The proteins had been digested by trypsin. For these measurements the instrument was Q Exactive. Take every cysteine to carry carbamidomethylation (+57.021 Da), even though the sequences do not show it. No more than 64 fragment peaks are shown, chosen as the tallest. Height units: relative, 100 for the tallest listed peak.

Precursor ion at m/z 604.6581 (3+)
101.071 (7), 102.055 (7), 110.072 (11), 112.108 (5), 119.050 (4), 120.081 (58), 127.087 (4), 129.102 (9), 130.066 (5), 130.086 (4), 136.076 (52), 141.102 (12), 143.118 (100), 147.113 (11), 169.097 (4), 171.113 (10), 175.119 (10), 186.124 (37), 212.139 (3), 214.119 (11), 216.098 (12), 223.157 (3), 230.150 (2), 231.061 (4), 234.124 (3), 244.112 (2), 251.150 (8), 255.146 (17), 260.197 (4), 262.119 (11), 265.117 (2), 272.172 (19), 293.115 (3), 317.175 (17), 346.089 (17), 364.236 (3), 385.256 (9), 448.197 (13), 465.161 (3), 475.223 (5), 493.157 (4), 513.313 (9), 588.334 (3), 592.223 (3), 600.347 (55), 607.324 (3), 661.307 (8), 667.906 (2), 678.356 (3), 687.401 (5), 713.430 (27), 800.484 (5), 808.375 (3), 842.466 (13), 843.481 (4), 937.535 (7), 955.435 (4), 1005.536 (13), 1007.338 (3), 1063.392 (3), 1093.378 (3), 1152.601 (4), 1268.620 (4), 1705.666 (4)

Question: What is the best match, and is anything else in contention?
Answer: GIDDDFVLHIVEQALK [secure]

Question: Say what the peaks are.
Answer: imm Q (101.071) | imm E (102.055) | imm H (110.072) | imm F (120.081) | y1-H2O (129.102) | y1-NH3 (130.086) | a2 (143.118) | y1 (147.113) | b2 (171.113) | y4++ (230.150) | y2 (260.197) | internal DDD (346.089) | internal LHI (364.236) | internal DDDF (493.157) | y5 (588.334) | y6 (687.401) | y7 (800.484) | y8 (937.535)

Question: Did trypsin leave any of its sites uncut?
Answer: No.